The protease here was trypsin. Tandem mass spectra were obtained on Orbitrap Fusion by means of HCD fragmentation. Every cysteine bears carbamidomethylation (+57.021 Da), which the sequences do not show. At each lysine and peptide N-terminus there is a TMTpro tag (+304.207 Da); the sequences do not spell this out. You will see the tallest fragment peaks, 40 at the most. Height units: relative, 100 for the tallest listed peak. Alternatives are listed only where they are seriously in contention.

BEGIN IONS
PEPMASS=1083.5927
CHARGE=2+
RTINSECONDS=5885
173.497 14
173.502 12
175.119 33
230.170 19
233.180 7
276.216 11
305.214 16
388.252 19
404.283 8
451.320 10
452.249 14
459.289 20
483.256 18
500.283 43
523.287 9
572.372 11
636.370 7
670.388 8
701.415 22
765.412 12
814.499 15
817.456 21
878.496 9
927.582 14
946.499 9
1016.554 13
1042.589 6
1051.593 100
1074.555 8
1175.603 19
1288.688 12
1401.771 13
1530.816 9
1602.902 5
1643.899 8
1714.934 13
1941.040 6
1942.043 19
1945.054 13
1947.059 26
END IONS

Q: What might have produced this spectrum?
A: M(+15.99)ALELLTQEFGIPVER
Match probability: 0.99
Next best: none close

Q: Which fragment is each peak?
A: y1 at 175.119 | intact tag at 305.214 | b1 at 452.249 | b2-64 at 459.289 | y4-17 at 483.256 | y4 at 500.283 | b2 at 523.287 | b3-64 at 572.372 | b3 at 636.370 | y6 at 670.388 | b4-64 at 701.415 | b4 at 765.412 | b5-64 at 814.499 | y7 at 817.456 | b5 at 878.496 | b6-64 at 927.582 | y8 at 946.499 | precursor-64(2+) at 1051.593 | y9 at 1074.555 | y10 at 1175.603 | y11 at 1288.688 | y12 at 1401.771 | y13 at 1530.816 | b12-64 at 1602.902 | y14 at 1643.899 | y15 at 1714.934

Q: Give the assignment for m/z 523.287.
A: The ion observed at m/z 523.287 is b2. It represents the first 2 residues (MA), charge 1+.